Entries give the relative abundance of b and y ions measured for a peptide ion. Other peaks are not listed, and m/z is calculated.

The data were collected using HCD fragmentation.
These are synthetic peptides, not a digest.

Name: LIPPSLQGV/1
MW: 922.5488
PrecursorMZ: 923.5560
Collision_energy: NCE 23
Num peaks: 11
227.175 1 b2
303.166 1 y3
324.228 1 b3
421.281 1 b4
508.313 1 b5
600.335 1 y6
621.397 2 b6
697.388 100 y7
749.456 4 b7
806.477 1 b8
810.472 1 y8

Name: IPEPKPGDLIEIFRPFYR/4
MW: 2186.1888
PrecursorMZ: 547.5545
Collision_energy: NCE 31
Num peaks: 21
175.119 2 y1
211.144 7 b2
340.187 4 b3
417.721 4 b8++
443.240 2 y6++
474.263 5 b9++
499.782 6 y7++
541.628 16 y13+++
564.303 21 y8++
584.326 10 y14+++
616.677 62 y15+++
617.345 36 b16+++
620.846 9 y9++
659.691 16 y16+++
677.388 9 y10++
692.042 100 y17+++
763.412 11 y12++
811.938 90 y13++
875.986 10 y14++
924.512 30 y15++
925.514 17 b16++

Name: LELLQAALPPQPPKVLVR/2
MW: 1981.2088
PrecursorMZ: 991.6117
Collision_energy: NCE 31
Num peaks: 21
175.119 5 y1
243.134 9 b2
274.187 1 y2
356.218 10 b3
469.302 4 b4
486.340 1 y4
517.329 1 y9++
565.856 14 y10++
597.361 2 b5
657.916 1 y12++
668.398 3 b6
739.435 8 b7
757.464 1 y14++
808.540 9 y7
852.519 2 b8
1033.652 7 y9
1130.704 100 y10
1243.788 11 y11
1314.826 10 y12
1385.863 8 y13
1513.921 4 y14

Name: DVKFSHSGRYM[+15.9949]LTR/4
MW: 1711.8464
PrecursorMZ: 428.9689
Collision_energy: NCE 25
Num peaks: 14
175.119 12 y1
215.103 6 b2
276.167 4 y2
357.682 5 b6++
379.526 7 y9+++
401.198 4 b7++
429.709 55 b8++
456.740 10 y7++
457.559 22 y11+++
500.256 100 y8++
500.258 100 y12+++
533.280 8 y13+++
612.301 8 y10++
685.835 7 y11++

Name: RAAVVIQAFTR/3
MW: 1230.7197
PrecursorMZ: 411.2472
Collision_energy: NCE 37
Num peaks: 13
175.119 54 y1
212.121 1 y3++
228.146 1 b2
276.167 13 y2
299.183 16 b3
398.251 75 b4
423.235 23 y3
494.272 48 y4
497.319 100 b5
610.404 15 b6
622.331 39 y5
735.415 8 y6
738.462 1 b7

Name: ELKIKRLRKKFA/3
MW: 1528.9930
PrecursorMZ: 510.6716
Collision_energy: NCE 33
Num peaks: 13
237.123 12 y2
243.134 3 b2
365.218 1 y3
384.758 2 b6++
459.803 3 y7++
493.313 14 y4
523.851 22 y8++
580.393 49 y9++
583.398 5 b9++
644.440 100 y10++
647.446 8 b10++
700.982 16 y11++
720.980 16 b11++

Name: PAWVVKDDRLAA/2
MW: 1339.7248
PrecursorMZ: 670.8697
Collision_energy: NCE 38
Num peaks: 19
161.092 3 y2
169.097 50 b2
355.176 84 b3
394.717 7 y7++
430.277 27 y4
444.251 6 y8++
454.245 29 b4
493.785 3 y9++
534.285 4 b9++
545.304 59 y5
553.313 3 b5
586.825 11 y10++
622.343 8 y11++
660.331 33 y6
788.426 59 y7
887.495 100 y8
986.563 58 y9
1172.642 24 y10
1243.679 12 y11

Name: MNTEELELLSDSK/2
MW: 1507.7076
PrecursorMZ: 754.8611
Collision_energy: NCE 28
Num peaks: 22
147.113 10 y1
234.145 37 y2
246.091 100 b2
347.138 36 b3
349.172 21 y3
436.204 94 y4
476.181 13 b4
549.288 57 y5
605.224 12 b5
632.319 5 y11++
662.372 59 y6
689.341 5 y12++
718.308 7 b6
791.415 74 y7
847.350 7 b7
904.499 79 y8
960.434 6 b8
1033.541 89 y9
1073.518 4 b9
1162.584 57 y10
1263.631 93 y11
1377.674 20 y12

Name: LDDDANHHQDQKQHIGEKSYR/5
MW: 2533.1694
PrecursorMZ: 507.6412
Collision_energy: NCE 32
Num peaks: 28
175.119 9 y1
229.118 18 b2
338.182 5 y2
370.190 14 y6++
425.214 24 y3
426.732 33 y7++
458.581 11 y11+++
495.262 22 y8++
553.309 19 y4
559.291 11 y9++
561.580 11 b14+++
581.231 6 b10++
585.296 30 y14+++
623.339 10 y10++
630.982 28 y15+++
661.296 7 b17+++
668.996 23 y16+++
682.352 9 y5
687.368 15 y11++
692.675 28 y17+++
731.018 62 y18+++
739.373 100 y6
744.881 12 y12++
769.360 13 y19+++
808.911 6 y13++
852.457 14 y7
877.440 14 y14++
989.516 10 y8

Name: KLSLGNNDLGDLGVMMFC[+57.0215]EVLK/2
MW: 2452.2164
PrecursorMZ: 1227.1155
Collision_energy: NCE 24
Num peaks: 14
260.197 39 y2
648.339 41 y5
795.407 43 y6
842.437 37 b8
926.447 29 y7
1057.488 44 y8
1097.521 38 b20++
1106.526 35 y20++
1127.569 100 b11
1213.578 63 y10
1326.662 60 y11
1396.743 33 b14
1498.710 54 y13
1611.794 38 y14

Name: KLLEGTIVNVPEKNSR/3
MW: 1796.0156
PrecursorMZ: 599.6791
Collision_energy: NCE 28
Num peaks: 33
175.119 2 y1
242.186 9 b2
252.648 2 y4++
262.151 2 y2
355.270 5 b3
365.696 46 y6++
376.194 3 y3
415.230 5 y7++
427.771 4 b8++
472.251 3 y8++
484.313 4 b4
484.792 6 b9++
504.289 6 y4
521.786 6 y9++
534.327 3 b10++
541.334 1 b5
578.328 4 y10++
628.852 3 y11++
633.331 7 y5
642.382 6 b6
657.362 17 y12++
721.884 22 y13++
730.384 100 y6
755.466 21 b7
778.426 43 y14++
829.453 7 y7
834.968 22 y15++
854.535 12 b8
943.496 14 y8
968.578 24 b9
1042.564 6 y9
1067.646 6 b10
1155.648 1 y10

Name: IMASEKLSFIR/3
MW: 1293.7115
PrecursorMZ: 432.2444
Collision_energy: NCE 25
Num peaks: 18
175.119 4 y1
218.139 2 y3++
245.132 8 b2
288.203 1 y2
316.169 1 b3
382.245 4 y6++
435.271 3 y3
446.766 3 y7++
490.282 19 y8++
522.303 17 y4
525.801 100 y9++
591.321 69 y10++
635.388 13 y5
660.339 1 b6
763.482 4 y6
892.525 2 y7
979.557 2 y8
1050.594 1 y9

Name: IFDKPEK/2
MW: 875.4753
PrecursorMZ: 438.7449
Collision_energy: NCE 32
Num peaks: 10
147.113 32 y1
251.155 11 y4++
261.160 11 b2
276.155 5 y2
373.208 73 y3
376.187 2 b3
382.203 24 y6++
501.303 24 y4
616.330 63 y5
763.398 100 y6